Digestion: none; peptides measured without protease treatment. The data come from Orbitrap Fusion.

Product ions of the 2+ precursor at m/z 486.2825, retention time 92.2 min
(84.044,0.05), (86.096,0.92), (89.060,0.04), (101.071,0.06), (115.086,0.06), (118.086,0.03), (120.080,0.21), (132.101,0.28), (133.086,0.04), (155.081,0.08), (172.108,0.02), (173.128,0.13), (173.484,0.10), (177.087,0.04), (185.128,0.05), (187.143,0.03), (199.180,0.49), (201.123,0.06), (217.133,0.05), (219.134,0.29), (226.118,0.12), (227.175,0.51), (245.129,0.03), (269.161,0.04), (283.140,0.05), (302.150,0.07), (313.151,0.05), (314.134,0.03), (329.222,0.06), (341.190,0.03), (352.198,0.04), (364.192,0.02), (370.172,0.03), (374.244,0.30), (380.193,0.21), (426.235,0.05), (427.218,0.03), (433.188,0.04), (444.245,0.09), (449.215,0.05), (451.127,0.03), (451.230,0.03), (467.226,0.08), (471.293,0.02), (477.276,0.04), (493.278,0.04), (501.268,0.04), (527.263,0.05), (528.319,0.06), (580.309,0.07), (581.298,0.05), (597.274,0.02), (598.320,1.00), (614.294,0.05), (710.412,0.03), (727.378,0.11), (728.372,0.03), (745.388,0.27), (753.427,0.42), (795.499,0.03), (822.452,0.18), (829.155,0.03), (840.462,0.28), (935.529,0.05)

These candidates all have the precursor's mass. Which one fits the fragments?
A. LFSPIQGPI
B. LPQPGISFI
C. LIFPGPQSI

Choice C (LIFPGPQSI). Matched b and y ions stand at 2 for A, 3 for B and 12 for C.

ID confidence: secure
Peak labels:
84.044,imm(Q-NH3)
86.096,imm(L/I)
101.071,imm(Q)
120.080,imm(F)
132.101,y1
155.081,PG internal
199.180,a2
201.123,y2-H2O
217.133,FP-CO internal
219.134,y2
226.118,PQ internal
227.175,b2
245.129,FP internal
283.140,GPQ internal
302.150,FPG internal
313.151,PQS internal
370.172,GPQS internal
374.244,b3
380.193,PGPQ internal
426.235,y4-H2O
427.218,y4-NH3
444.245,y4
467.226,PGPQS internal
471.293,b4
477.276,parent-H2O²⁺
501.268,y5
528.319,b5
580.309,y6-H2O
581.298,y6-NH3
598.320,y6
727.378,y7-H2O
745.388,y7
753.427,b7
822.452,b8-H2O
840.462,b8